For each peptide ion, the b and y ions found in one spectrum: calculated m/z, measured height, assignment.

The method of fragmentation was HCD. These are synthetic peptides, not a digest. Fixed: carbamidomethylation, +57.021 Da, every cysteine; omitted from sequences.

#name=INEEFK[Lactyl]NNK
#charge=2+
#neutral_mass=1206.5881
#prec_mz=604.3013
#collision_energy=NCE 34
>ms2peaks
> 147.113 ... 62 "y1"
> 228.134 ... 65 "b2"
> 261.156 ... 29 "y2"
> 357.177 ... 25 "b3"
> 375.199 ... 74 "y3"
> 547.759 ... 13 "y8^2+"
> 575.315 ... 63 "y4"
> 722.383 ... 100 "y5"
> 851.426 ... 71 "y6"
> 947.447 ... 92 "b7"
> 980.468 ... 85 "y7"
> 1061.490 ... 10 "b8"
> 1094.511 ... 77 "y8"

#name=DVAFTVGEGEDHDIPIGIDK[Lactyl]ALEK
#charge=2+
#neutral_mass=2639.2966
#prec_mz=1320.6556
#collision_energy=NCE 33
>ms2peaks
> 147.113 ... 12 "y1"
> 215.103 ... 36 "b2"
> 276.155 ... 13 "y2"
> 286.140 ... 42 "b3"
> 389.239 ... 25 "y3"
> 433.208 ... 8 "b4"
> 460.277 ... 22 "y4"
> 534.256 ... 12 "b5"
> 660.393 ... 30 "y5"
> 775.420 ... 22 "y6"
> 945.525 ... 28 "y8"
> 1004.497 ... 11 "y18^2+"
> 1054.031 ... 8 "y19^2+"
> 1058.609 ... 8 "y9"
> 1155.662 ... 100 "y10"
> 1257.538 ... 7 "b12"
> 1268.746 ... 9 "y11"
> 1372.565 ... 52 "b13"
> 1383.773 ... 7 "y12"
> 1485.649 ... 29 "b14"
> 1520.832 ... 12 "y13"
> 1635.859 ... 7 "y14"

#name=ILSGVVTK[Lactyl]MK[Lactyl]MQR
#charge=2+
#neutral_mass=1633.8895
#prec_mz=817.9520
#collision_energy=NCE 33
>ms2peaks
> 175.119 ... 24 "y1"
> 227.175 ... 21 "b2"
> 303.178 ... 13 "y2"
> 314.207 ... 5 "b3"
> 371.229 ... 8 "b4"
> 434.218 ... 14 "y3"
> 470.297 ... 6 "b5"
> 533.773 ... 3 "y7^2+"
> 569.366 ... 3 "b6"
> 634.334 ... 15 "y4"
> 765.375 ... 37 "y5"
> 965.491 ... 38 "y6"
> 1066.538 ... 100 "y7"
> 1165.607 ... 97 "y8"
> 1264.675 ... 8 "y9"
> 1321.697 ... 24 "y10"
> 1408.729 ... 78 "y11"
> 1521.813 ... 5 "y12"

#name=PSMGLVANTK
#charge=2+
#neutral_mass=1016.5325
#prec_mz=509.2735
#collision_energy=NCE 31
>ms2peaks
> 147.113 ... 100 "y1"
> 185.092 ... 89 "b2"
> 248.160 ... 20 "y2"
> 362.203 ... 23 "y3"
> 373.154 ... 12 "b4"
> 417.231 ... 6 "y8^2+"
> 433.241 ... 34 "y4"
> 532.309 ... 11 "y5"
> 585.307 ... 1 "b6"
> 656.344 ... 11 "b7"
> 702.414 ... 34 "y7"
> 770.387 ... 4 "b8"
> 833.455 ... 41 "y8"
> 920.487 ... 72 "y9"

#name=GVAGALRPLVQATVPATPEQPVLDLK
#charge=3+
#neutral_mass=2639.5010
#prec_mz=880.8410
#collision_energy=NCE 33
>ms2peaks
> 147.113 ... 6 "y1"
> 157.097 ... 16 "b2"
> 228.134 ... 13 "b3"
> 260.197 ... 11 "y2"
> 285.156 ... 5 "b4"
> 356.193 ... 8 "b5"
> 375.224 ... 5 "y3"
> 418.261 ... 3 "b9^2+"
> 467.795 ... 4 "b10^2+"
> 469.277 ... 6 "b6"
> 488.308 ... 5 "y4"
> 519.795 ... 6 "y9^2+"
> 531.825 ... 19 "b11^2+"
> 567.343 ... 11 "b12^2+"
> 570.319 ... 5 "y10^2+"
> 617.867 ... 7 "b13^2+"
> 625.378 ... 21 "b7"
> 654.364 ... 10 "y12^2+"
> 667.401 ... 2 "b14^2+"
> 684.429 ... 39 "y6"
> 703.898 ... 1 "y13^2+"
> 722.431 ... 1 "b8"
> 812.488 ... 6 "y7"
> 835.515 ... 17 "b9"
> 934.583 ... 39 "b10"
> 941.530 ... 4 "y8"
> 1038.583 ... 55 "y9"
> 1062.642 ... 13 "b11"
> 1133.679 ... 5 "b12"
> 1139.631 ... 14 "y10"
> 1210.668 ... 6 "y11"
> 1234.727 ... 12 "b13"
> 1307.721 ... 100 "y12"
> 1333.795 ... 39 "b14"
> 1406.789 ... 2 "y13"
> 1501.885 ... 2 "b16"
> 1507.837 ... 1 "y14"
> 1602.933 ... 1 "b17"

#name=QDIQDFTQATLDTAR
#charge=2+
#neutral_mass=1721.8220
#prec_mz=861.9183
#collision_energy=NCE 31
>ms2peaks
> 175.119 ... 40 "y1"
> 244.093 ... 100 "b2"
> 246.156 ... 11 "y2"
> 347.204 ... 45 "y3"
> 357.177 ... 57 "b3"
> 462.231 ... 25 "y4"
> 485.235 ... 9 "b4"
> 575.315 ... 17 "y5"
> 600.262 ... 5 "b5"
> 676.362 ... 25 "y6"
> 740.376 ... 1 "y13^2+"
> 747.331 ... 3 "b6"
> 747.400 ... 46 "y7"
> 848.378 ... 2 "b7"
> 875.458 ... 36 "y8"
> 976.506 ... 66 "y9"
> 1047.474 ... 1 "b9"
> 1123.574 ... 41 "y10"
> 1238.601 ... 51 "y11"
> 1366.660 ... 32 "y12"
> 1479.744 ... 8 "y13"
> 1594.771 ... 2 "y14"

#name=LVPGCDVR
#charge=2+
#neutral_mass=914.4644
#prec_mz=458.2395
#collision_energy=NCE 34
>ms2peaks
> 175.119 ... 17 "y1"
> 213.160 ... 11 "b2"
> 274.187 ... 96 "y2"
> 275.126 ... 1 "y4^2+"
> 352.163 ... 58 "y6^2+"
> 389.214 ... 4 "y3"
> 401.697 ... 2 "y7^2+"
> 549.245 ... 17 "y4"
> 606.266 ... 80 "y5"
> 703.319 ... 100 "y6"
> 802.388 ... 3 "y7"

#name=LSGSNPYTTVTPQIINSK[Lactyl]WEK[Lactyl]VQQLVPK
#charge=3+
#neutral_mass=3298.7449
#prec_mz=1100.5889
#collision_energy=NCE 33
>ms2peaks
> 147.113 ... 16 "y1"
> 201.123 ... 2 "b2"
> 244.166 ... 100 "y2"
> 258.145 ... 2 "b3"
> 343.234 ... 18 "y3"
> 456.318 ... 3 "y4"
> 459.220 ... 6 "b5"
> 584.377 ... 5 "y5"
> 712.435 ... 9 "y6"
> 719.336 ... 4 "b7"
> 811.504 ... 7 "y7"
> 820.384 ... 3 "b8"
> 921.431 ... 4 "b9"
> 1011.620 ... 4 "y8"
> 1020.500 ... 5 "b10"
> 1121.547 ... 9 "b11"
> 1140.634 ... 6 "y18^2+"
> 1140.662 ... 6 "y9"
> 1326.742 ... 10 "y10"
> 1346.659 ... 4 "b13"
> 1459.743 ... 2 "b14"
> 1526.858 ... 2 "y11"
> 1613.890 ... 2 "y12"
> 1727.933 ... 4 "y13"

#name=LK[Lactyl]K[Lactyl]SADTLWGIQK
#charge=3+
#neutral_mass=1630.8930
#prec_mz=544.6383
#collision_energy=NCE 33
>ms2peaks
> 147.113 ... 50 "y1"
> 275.171 ... 13 "y2"
> 314.207 ... 27 "b2"
> 394.213 ... 8 "b6^2+"
> 444.737 ... 11 "b7^2+"
> 445.277 ... 52 "y4"
> 514.324 ... 21 "b3"
> 601.356 ... 10 "b4"
> 631.356 ... 100 "y5"
> 672.393 ... 8 "b5"
> 679.372 ... 15 "b11^2+"
> 744.440 ... 11 "y6"
> 787.420 ... 20 "b6"
> 888.467 ... 15 "b7"

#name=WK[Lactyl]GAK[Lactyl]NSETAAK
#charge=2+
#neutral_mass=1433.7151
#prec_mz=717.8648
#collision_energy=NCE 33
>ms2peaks
> 147.113 ... 17 "y1"
> 218.150 ... 12 "y2"
> 289.187 ... 7 "y3"
> 387.203 ... 20 "b2"
> 390.235 ... 10 "y4"
> 444.224 ... 10 "b3"
> 519.277 ... 4 "y5"
> 606.309 ... 8 "y6"
> 624.825 ... 10 "y11^2+"
> 715.377 ... 4 "b5"
> 720.352 ... 18 "y7"
> 829.420 ... 4 "b6"
> 916.452 ... 13 "b7"
> 920.468 ... 10 "y8"
> 991.505 ... 11 "y9"
> 1048.527 ... 100 "y10"
> 1217.580 ... 22 "b10"
> 1248.643 ... 19 "y11"

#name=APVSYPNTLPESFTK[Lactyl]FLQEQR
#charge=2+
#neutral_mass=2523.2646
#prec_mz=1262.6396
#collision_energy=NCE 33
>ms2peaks
> 169.097 ... 21 "b2"
> 175.119 ... 46 "y1"
> 268.166 ... 21 "b3"
> 355.198 ... 11 "b4"
> 560.279 ... 44 "y4"
> 820.431 ... 32 "y6"
> 1121.595 ... 17 "y8"
> 1581.791 ... 100 "y12"
> 1694.875 ... 16 "y13"

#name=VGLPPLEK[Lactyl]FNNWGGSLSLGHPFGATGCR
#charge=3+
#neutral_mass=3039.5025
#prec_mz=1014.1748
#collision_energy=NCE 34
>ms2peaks
> 157.097 ... 28 "b2"
> 175.119 ... 100 "y1"
> 270.181 ... 46 "b3"
> 367.234 ... 27 "b4"
> 530.243 ... 35 "y10^2+"
> 621.277 ... 14 "y6"
> 706.413 ... 22 "b7"
> 1059.479 ... 100 "y10"
> 1289.119 ... 82 "y23^2+"
> 1573.754 ... 36 "y16"

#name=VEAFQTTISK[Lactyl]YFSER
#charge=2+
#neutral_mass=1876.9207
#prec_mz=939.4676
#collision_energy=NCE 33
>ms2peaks
> 175.119 ... 21 "y1"
> 229.118 ... 82 "b2"
> 300.155 ... 65 "b3"
> 304.162 ... 5 "y2"
> 391.194 ... 21 "y3"
> 447.224 ... 6 "b4"
> 538.262 ... 21 "y4"
> 575.282 ... 3 "b5"
> 676.330 ... 2 "b6"
> 701.325 ... 30 "y5"
> 901.441 ... 21 "y6"
> 988.473 ... 100 "y7"
> 1101.557 ... 48 "y8"
> 1202.605 ... 66 "y9"
> 1303.653 ... 90 "y10"
> 1431.711 ... 43 "y11"
> 1578.780 ... 12 "y12"
> 1649.817 ... 9 "y13"
> 1778.859 ... 1 "y14"